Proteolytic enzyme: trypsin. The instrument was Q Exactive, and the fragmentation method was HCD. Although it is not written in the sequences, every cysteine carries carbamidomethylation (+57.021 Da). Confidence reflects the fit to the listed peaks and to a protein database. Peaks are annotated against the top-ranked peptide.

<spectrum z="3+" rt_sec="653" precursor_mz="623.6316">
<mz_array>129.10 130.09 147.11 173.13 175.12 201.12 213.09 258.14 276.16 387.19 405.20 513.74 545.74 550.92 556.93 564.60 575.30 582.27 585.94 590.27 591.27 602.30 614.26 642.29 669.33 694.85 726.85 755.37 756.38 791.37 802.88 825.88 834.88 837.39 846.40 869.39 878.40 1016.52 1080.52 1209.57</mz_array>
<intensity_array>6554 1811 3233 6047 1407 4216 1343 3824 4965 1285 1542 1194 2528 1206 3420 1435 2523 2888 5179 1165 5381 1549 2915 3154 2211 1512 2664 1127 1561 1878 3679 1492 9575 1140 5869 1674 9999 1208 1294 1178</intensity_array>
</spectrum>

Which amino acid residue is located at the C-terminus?
Lysine, symbol K.

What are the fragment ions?
147.11 [y1], 276.16 [y2], 405.20 [y3], 575.30 [y5], 1080.52 [y9], 1209.57 [y10], 669.33 [y11 2+], 726.85 [y12 2+], 791.37 [y13 2+], 834.88 [y14 2+], 556.93 [y14 3+], 878.40 [y15 2+], 585.94 [y15 3+], 201.12 [b2], 129.10 [y1-H2O], 130.09 [y1-NH3], 258.14 [y2-H2O], 387.19 [y3-H2O], 1016.52 [y9-CH4SO], 694.85 [y12-CH4SO 2+], 802.88 [y14-CH4SO 2+], 825.88 [y14-H2O 2+], 846.40 [y15-CH4SO 2+], 869.39 [y15-H2O 2+], 173.13 [a2], 602.30 [p-CH4SO 3+]

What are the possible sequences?
* LSSEDKETM[Oxidation]EKAVEEK (prob. 0.99)